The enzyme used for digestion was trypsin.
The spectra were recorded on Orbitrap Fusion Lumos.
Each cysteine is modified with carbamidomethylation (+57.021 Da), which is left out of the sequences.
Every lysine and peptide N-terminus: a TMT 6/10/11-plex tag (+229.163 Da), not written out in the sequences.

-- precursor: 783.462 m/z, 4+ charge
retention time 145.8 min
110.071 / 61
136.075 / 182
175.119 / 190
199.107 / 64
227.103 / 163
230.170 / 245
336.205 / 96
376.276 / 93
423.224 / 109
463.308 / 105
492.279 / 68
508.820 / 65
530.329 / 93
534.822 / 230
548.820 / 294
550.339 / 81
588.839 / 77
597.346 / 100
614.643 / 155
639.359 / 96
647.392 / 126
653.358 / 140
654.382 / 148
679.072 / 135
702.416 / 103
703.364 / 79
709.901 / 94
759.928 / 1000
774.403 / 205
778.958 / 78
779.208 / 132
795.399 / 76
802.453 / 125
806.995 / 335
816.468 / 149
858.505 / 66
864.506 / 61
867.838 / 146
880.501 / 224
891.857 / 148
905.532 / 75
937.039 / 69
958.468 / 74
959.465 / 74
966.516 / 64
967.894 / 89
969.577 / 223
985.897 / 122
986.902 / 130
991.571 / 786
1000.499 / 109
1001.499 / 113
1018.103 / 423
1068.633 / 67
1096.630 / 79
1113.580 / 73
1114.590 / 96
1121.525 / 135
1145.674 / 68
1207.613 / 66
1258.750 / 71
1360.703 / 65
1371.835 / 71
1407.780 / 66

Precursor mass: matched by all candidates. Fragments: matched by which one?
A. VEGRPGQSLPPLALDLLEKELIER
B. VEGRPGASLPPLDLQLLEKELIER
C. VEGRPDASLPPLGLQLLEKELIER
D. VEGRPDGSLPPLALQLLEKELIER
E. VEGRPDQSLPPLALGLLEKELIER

B, sequence VEGRPGASLPPLDLQLLEKELIER.

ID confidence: secure, 99%
Fragment assignments: 175.119 = y1, 530.329 = y4, 508.820 = y6(2+), 1145.674 = y7, 1258.750 = y8, 1371.835 = y9, 806.995 = y11(2+), 864.506 = y12(2+), 969.577 = y14(2+), 1018.103 = y15(2+), 679.072 = y15(3+), 891.857 = y22(3+), 336.205 = b4(2+), 492.279 = b8(2+), 1096.630 = b9, 548.820 = b9(2+), 597.346 = b10(2+), 702.416 = b12(2+), 759.928 = b13(2+), 816.468 = b14(2+), 880.501 = b15(2+), 937.039 = b16(2+), 867.838 = b20(3+), 905.532 = b21(3+), 654.382 = b4-17, 966.516 = b8-17, 1068.633 = a9, 778.958 = precursor-18(4+), 779.208 = precursor-17(4+), 423.224 = internal PPLD, 230.170 = cleaved tag